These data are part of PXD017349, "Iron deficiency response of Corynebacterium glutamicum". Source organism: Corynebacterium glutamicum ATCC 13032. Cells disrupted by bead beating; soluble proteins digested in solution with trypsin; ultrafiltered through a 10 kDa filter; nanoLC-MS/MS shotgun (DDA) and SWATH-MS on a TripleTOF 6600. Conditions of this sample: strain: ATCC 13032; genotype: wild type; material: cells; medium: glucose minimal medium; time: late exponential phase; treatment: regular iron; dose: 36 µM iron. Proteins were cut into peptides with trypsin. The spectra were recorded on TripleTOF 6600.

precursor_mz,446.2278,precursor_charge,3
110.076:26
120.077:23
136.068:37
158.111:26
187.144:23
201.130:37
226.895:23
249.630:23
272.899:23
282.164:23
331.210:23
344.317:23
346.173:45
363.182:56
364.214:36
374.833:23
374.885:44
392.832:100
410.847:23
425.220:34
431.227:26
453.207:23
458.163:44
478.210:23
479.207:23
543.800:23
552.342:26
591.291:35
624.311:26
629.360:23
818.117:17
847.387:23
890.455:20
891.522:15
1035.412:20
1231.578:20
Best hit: GGNAGLYLLDGMR
Match probability: 90%
Could also be: n/a
Modified residues: none | Chemical formula: C57H93N17O18S | Error: +0.8 ppm | Share of listed intensity explained: 16% | Cleavages seen: 3 of 12 | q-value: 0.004 | Stretches of unproven order: G1-L8, G11-R13
Peak assignments: 363.18 -> y3, 478.21 -> y4, 591.29 -> y5, 425.22 -> y7-H2O^2+, 453.21 -> b6-NH3